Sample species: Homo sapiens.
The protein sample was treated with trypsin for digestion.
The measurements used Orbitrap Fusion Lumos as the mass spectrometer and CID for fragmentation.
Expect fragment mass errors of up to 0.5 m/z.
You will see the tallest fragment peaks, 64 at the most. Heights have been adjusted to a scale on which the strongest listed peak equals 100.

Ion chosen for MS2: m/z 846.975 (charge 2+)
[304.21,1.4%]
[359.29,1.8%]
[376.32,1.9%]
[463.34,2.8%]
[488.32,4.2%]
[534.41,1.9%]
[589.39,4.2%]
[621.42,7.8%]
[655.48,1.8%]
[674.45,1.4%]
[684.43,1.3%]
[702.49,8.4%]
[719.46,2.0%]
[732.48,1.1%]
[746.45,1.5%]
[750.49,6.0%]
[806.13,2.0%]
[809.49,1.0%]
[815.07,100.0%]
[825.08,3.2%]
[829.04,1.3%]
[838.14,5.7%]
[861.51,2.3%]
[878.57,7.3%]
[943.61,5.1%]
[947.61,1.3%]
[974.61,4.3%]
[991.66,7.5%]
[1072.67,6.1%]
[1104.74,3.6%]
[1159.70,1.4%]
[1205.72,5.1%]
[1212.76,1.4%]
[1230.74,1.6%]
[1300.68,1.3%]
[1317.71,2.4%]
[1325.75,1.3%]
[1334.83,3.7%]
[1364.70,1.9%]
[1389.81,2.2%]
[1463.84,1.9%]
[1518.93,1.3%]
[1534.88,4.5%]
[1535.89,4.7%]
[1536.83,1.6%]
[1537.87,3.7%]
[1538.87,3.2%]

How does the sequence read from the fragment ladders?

The precursor ion (m/z 846.975, charge 2+) has a neutral mass of 1691.935 Da.

y series, read from the C-terminus, beginning at water plus a proton (19.018):
y1 376.32: +357.30 = K(+229.16)
y2 463.34: +87.02 = S
y3 534.41: +71.07 = A
y4 621.42: +87.01 = S
y5 750.49: +129.07 = E
y6 878.57: +128.08 = Q
y7 991.66: +113.09 = L/I
y8 1104.74: +113.08 = L/I
y9 1205.72: +100.98 = T
y10 1334.83: +129.11 = E
From the last y ion up to MH+: 358.11 = E with the terminal +229.16

Reading the b ions from the N-terminus, with a proton (1.007) as the start:
b2 488.32: +487.31 = possibly E + E, after taking off the terminal +229.16
b3 589.39: +101.07 = T
b4 702.49: +113.10 = L/I
b6 943.61: +241.12 = a gap that could be L/I + Q
b7 1072.67: +129.06 = E
b8 1159.70: +87.03 = S
b9 1230.74: +71.04 = A
b10 1317.71: +86.97 = S
The gap from the last b ion to the whole peptide (MH+, less water) is 357.22, which corresponds to K(+229.16)

We match the spectrum to [TMT6plex]-EETLLQESASK[TMT6plex], calculated mass 1691.935 Da. These steps cannot tell L from I.

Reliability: 0.99
Marked peaks: 376.32 y1, 463.34 y2, 488.32 b2, 534.41 y3, 589.39 b3, 621.42 y4, 684.43 b4-H2O, 702.49 b4, 732.48 y5-H2O, 750.49 y5, 838.14 p-H2O^2, 861.51 y6-NH3, 878.57 y6, 943.61 b6, 974.61 y7-NH3, 991.66 y7, 1072.67 b7, 1104.74 y8, 1159.70 b8, 1205.72 y9, 1230.74 b9, 1317.71 b10, 1334.83 y10